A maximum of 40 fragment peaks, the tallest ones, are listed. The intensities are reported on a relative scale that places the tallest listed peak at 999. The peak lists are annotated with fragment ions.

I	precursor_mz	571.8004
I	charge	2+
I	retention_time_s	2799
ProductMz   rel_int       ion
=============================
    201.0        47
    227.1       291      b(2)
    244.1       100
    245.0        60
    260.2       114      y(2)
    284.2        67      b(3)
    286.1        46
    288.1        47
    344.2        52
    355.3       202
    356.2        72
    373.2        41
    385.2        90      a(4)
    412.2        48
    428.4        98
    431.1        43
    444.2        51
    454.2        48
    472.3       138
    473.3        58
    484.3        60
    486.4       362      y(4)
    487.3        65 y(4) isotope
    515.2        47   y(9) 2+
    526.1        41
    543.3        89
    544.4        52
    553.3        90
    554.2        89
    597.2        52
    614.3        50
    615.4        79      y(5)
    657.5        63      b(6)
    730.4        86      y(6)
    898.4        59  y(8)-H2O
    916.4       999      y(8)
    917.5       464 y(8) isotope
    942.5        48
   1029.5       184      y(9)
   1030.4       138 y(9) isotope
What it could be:
1) LLGEDEPEKL: very high, 99%
Mods: none; Calculated monoisotopic mass: 1141.5867 Da; Share of listed intensity explained: 64%; Bond coverage: 7 of 9; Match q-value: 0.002; Observed mass: 1141.586 Da; Cleavage: one end was not made by the enzyme

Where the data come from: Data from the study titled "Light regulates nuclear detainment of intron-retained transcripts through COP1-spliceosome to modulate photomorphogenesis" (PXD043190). The sample was prepared from Arabidopsis thaliana. Sample details: genotype: DCS6 overexpression (YFP tag); treatment: immunoprecipitation bait DCS6 (YFP tag). Cleaved with trypsin. Acquired on Orbitrap Fusion with HCD. Fragment masses are of low resolution, good to about 0.5 m/z.